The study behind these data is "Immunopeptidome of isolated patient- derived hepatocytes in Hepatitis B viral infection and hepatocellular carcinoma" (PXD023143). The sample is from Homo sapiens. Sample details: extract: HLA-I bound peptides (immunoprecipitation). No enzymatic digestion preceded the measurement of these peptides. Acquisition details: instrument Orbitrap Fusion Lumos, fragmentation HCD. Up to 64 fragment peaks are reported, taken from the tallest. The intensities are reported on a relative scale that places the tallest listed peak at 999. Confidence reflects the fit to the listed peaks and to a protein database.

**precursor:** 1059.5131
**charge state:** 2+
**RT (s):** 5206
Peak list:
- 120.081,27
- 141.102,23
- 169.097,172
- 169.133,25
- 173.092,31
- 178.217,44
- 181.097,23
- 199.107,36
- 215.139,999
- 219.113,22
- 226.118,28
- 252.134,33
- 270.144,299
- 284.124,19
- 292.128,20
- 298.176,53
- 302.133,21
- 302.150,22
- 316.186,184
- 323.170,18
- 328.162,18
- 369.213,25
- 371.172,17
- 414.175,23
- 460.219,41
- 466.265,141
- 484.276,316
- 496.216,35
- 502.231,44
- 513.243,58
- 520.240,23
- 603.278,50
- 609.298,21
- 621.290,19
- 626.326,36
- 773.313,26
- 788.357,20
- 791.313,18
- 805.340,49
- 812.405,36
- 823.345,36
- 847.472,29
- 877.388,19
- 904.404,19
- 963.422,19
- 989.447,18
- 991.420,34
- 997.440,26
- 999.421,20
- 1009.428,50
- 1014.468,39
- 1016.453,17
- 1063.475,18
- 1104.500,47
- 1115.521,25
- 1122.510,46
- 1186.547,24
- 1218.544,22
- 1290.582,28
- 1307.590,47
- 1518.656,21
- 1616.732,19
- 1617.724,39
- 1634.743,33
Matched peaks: 215.139 = y2 | 316.186 = y3 | 484.276 = y5 | 219.113 = b2 | 520.240 = b5 | 621.290 = b6 | 823.345 = b8 | 1009.428 = b9 | 1122.510 = b10 | 1307.590 = b12 | 1634.743 = b15 | 298.176 = y3-18 | 369.213 = y4-18 | 466.265 = y5-18 | 302.150 = b3-18 | 502.231 = b5-18 | 603.278 = b6-18 | 805.340 = b8-18 | 991.420 = b9-18 | 1104.500 = b10-18 | 1218.544 = b11-18 | 1518.656 = b14-17 | 1616.732 = b15-18 | 1617.724 = b15-17 | 141.102 = internal PA-28 | 169.097 = internal PA | 173.092 = internal AT | 181.097 = internal TP-18 | 199.107 = internal TP | 252.134 = internal PAT-18 | 270.144 = internal PAT | 284.124 = internal ATE-18 | 302.133 = internal ATE | 328.162 = internal NNV | 414.175 = internal NANN | 120.081 = imm(F)
Best match: FATEATSDWLNANNVPATPV
Confidence: 99%
Mods: none
Error: +2.4 ppm
Source protein: Carbamoyl-phosphate synthase [ammonia], mitochondrial (CPS1, P31327)
Location: 1389-1408
Organism: Homo sapiens
Order not fixed by the main ion series: F1-A2, T3-A5, S7-D8, N11-A12, N13-V15, P16-A17, P19-V20